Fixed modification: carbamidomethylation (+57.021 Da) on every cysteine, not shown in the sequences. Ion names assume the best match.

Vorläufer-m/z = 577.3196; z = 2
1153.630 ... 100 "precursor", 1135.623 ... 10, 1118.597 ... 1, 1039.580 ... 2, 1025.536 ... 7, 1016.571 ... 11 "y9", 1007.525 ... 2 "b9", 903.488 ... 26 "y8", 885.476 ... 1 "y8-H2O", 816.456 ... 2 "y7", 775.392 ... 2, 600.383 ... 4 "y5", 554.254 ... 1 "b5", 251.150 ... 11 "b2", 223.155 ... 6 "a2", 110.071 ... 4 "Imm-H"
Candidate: HLSSEPLSRK
Match probability: 0.99
PTMs: none
Molecular formula: C49H84N16O16
Share of listed intensity explained: 88%
Cleavages seen: 5 of 9
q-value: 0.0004
From protein: NADH-ubiquinone oxidoreductase chain 4 (MT-ND4, P03905)
Organism: Homo sapiens

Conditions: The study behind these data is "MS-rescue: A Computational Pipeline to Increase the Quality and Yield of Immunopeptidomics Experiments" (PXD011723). Biological source: Homo sapiens. Sample conditions: strain: Jurkat; material: cells; health: T-cell acute lymphoblastic leukemia; treatment: lysis with sodium deoxycholate; dose: 0.25% (w/v); extract: HLA class I immunoprecipitation (W6/32); fraction: pooled odd fractions. Measurement was carried out with no protease digestion. Instrument | Orbitrap Fusion Lumos.